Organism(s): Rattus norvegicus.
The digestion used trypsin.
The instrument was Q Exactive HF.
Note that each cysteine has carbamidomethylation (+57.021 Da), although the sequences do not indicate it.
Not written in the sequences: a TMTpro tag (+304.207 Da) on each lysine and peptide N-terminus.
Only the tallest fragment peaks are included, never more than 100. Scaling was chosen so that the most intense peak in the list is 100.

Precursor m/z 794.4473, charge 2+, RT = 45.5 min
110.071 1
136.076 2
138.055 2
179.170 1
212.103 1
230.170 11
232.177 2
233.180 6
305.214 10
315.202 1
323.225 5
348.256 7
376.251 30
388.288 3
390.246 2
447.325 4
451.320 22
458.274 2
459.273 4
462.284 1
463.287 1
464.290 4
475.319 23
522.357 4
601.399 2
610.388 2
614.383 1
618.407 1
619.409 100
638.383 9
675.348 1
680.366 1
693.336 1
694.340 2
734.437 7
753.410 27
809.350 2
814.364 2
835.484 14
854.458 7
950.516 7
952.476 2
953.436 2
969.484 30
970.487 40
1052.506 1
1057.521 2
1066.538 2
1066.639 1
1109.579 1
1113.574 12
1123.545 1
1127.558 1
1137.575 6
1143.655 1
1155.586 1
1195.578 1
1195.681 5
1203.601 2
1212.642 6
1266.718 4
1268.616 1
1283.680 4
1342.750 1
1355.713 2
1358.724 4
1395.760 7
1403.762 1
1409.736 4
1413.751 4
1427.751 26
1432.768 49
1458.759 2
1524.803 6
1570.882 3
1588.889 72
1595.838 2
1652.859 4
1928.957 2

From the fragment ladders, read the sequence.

The precursor has m/z 794.4473 and charge 2+, which gives a neutral mass of 1586.880 Da.

In the y series, reading runs from the C-terminus and begins at water plus a proton (19.018):
y1 451.320: +432.302 = K(+304.21)
y2 522.357: +71.037 = A
y3 619.409: +97.052 = P
y4 734.437: +115.028 = D
y5 835.484: +101.047 = T
y6 950.516: +115.032 = D
y7 1113.574: +163.058 = Y
y8 1212.642: +99.068 = V
MH+ minus the last y ion: 375.25 = A with the terminal +304.21

b series | from N-terminus | start H+ (1.007):
b1 376.251: +375.244 = A with the terminal +304.21
b2 475.319: +99.068 = V
b3 638.383: +163.064 = Y
b4 753.410: +115.027 = D
b5 854.458: +101.048 = T
b6 969.484: +115.026 = D
b7 1066.538: +97.054 = P
b8 1137.575: +71.037 = A
The last b ion falls 432.30 short of MH+ minus water, which corresponds to K(+304.21)

The match is the peptide AVYDTDPAK. Its calculated mass is 1586.880 Da.

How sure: 0.99
Fragment assignments: 451.32 is y1, 522.36 is y2, 619.41 is y3, 734.44 is y4, 835.48 is y5, 950.52 is y6, 1113.57 is y7, 1212.64 is y8, 376.25 is b1, 475.32 is b2, 638.38 is b3, 753.41 is b4, 854.46 is b5, 969.48 is b6, 1066.54 is b7, 1137.58 is b8, 601.40 is y3-18, 348.26 is a1, 447.33 is a2, 610.39 is a3, 1109.58 is a8, 136.08 is Y immonium, 305.21 is intact tag